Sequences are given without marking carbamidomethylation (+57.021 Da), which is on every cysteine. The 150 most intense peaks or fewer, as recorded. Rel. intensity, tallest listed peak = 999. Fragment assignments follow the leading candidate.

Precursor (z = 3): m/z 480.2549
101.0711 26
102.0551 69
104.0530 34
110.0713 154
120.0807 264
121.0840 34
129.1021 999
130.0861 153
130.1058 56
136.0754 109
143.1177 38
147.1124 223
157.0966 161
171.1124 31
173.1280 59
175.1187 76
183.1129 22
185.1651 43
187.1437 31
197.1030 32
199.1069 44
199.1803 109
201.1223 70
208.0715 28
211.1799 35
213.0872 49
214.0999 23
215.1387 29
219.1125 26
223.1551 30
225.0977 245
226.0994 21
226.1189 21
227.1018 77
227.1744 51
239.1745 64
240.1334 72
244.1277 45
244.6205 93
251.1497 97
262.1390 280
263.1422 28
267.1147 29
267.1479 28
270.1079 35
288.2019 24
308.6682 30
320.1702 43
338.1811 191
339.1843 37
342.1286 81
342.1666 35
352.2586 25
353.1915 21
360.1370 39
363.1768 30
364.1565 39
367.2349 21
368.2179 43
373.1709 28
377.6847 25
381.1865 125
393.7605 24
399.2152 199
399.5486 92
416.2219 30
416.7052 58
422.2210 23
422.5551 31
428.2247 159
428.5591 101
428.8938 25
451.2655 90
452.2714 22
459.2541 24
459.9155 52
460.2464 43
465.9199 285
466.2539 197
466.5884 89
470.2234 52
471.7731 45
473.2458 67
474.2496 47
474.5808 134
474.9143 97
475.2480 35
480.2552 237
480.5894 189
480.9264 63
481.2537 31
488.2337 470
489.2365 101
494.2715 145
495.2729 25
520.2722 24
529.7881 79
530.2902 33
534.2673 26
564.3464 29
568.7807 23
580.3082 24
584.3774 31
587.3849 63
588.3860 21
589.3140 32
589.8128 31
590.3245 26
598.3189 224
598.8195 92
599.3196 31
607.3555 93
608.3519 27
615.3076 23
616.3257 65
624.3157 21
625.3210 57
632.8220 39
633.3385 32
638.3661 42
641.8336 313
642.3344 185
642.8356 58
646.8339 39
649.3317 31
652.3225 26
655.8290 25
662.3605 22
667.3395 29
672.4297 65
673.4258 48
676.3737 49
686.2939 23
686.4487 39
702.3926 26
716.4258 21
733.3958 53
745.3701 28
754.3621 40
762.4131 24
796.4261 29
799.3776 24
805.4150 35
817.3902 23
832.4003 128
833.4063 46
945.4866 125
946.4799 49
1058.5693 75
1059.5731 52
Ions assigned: imm E 102.0551; imm H 110.0713; a1 129.1021; y1-NH3 130.0861; a1 M+1 130.1058; y1 147.1124; b1 157.0966; internal LS-CO 173.1280; internal LS-H2O 183.1129; internal SH-CO 197.1030; internal PE-CO 199.1069; internal LL-CO 199.1803; internal LS 201.1223; internal HL-CO 223.1551; internal SH 225.0977; internal SH M+1 226.0994; b2-H2O 226.1189; internal PE 227.1018; internal LL 227.1744; b2 244.1277; y4++ 244.6205; internal HL 251.1497; y2 262.1390; y2 M+1 263.1422; y5++ 308.6682; internal SHL-H2O 320.1702; internal SHL 338.1811; internal SHL M+1 339.1843; internal PED 342.1286; a3 353.1915; b3-H2O 363.1768; y3-H2O 373.1709; b3 381.1865; y10+++ 399.2152; y10+++ M+1 399.5486; y7++ 416.7052; y11+++ 428.2247; y11+++ M+1 428.5591; y11+++ M+2 428.8938; internal SHLL 451.2655; internal SHLL M+1 452.2714; y4-H2O 470.2234; y8++ 473.2458; p-NH3+++ 474.5808; p-NH3+++ M+1 474.9143; p-NH3+++ M+2 475.2480; p+++ 480.2552; p+++ M+1 480.5894; p+++ M+2 480.9264; y4 488.2337; y4 M+1 489.2365; b4 494.2715; b4 M+1 495.2729; y9++ 529.7881; y9++ M+1 530.2902; b10-H2O++ 580.3082; b10++ 589.3140; b10++ M+1 589.8128; y10++ 598.3189; y10++ M+1 598.8195; y10++ M+2 599.3196; b5 607.3555; y5 616.3257; y11-H2O++ 632.8220; y11++ 641.8336; y11++ M+1 642.3344; y11++ M+2 642.8356; b6-H2O 676.3737; y6 745.3701; b7-H2O 805.4150; y7 832.4003; y7 M+1 833.4063; y8 945.4866; y9 1058.5693; y9 M+1 1059.5731
Possible identities:
1. [Carbamyl]-LSHLLSEKPEDK [99%]
PTMs: carbamylation on the N-terminus
Calculated mass: 1437.7464 Da
Cleavages seen: 10 of 11
Source protein: FAST kinase domain-containing protein 4 (TBRG4, Q969Z0)
Taxon: Homo sapiens
Stretches of unproven order: P9-E10

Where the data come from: The sample analysed here came from Homo sapiens. The sample: material: cell line; strain: 59M. Proteins were digested with trypsin. The fragmentation method was HCD.